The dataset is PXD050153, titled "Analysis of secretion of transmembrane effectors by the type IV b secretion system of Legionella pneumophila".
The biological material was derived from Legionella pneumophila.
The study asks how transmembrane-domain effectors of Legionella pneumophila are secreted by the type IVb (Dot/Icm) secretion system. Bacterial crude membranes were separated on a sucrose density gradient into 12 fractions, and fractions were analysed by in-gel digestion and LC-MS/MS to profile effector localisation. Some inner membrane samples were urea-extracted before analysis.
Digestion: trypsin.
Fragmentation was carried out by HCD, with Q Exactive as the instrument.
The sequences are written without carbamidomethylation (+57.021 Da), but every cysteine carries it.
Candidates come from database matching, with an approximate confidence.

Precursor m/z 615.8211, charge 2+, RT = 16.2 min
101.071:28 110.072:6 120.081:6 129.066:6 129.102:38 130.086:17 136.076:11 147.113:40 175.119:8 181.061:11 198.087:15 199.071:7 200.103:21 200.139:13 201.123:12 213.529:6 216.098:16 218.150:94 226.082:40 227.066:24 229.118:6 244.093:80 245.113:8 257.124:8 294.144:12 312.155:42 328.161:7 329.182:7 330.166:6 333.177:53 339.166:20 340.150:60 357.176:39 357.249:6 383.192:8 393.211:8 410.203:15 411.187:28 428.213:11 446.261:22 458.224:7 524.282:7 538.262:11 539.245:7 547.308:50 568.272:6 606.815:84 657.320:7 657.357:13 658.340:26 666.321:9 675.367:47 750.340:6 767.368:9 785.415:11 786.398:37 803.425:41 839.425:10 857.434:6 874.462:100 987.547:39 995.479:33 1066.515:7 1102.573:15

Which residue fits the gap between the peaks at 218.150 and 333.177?
Gap: 115.027 | Match: aspartate (D) | Residue mass: 115.027

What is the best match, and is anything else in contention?
1. QDIAQQTIDAK - very strong, 99%

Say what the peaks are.
a1: 101.07
y1-H2O: 129.10
y1-NH3: 130.09
y1: 147.11
AQ internal: 200.10
y2-H2O: 200.14
y2-NH3: 201.12
a2: 216.10
y2: 218.15
b2-H2O: 226.08
b2-NH3: 227.07
DI internal: 229.12
b2: 244.09
QQ internal: 257.12
TID-H2O internal: 312.16
AQQ internal: 328.16
a3: 329.18
TID internal: 330.17
y3: 333.18
b3-H2O: 339.17
b3-NH3: 340.15
b3: 357.18
y7-H2O(2+): 393.21
b4-H2O: 410.20
b4-NH3: 411.19
b4: 428.21
y4: 446.26
QTID internal: 458.22
b5-H2O: 538.26
b5-NH3: 539.25
y5: 547.31
parent-H2O(2+): 606.82
y6-H2O: 657.36
y6-NH3: 658.34
b6-H2O: 666.32
y6: 675.37
b7-H2O: 767.37
y7-H2O: 785.42
y7-NH3: 786.40
y7: 803.43
y8-NH3: 857.43
y8: 874.46
y9: 987.55
b9-H2O: 995.48
b10-H2O: 1066.52
y10: 1102.57

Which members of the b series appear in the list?
b2, b3 and b4.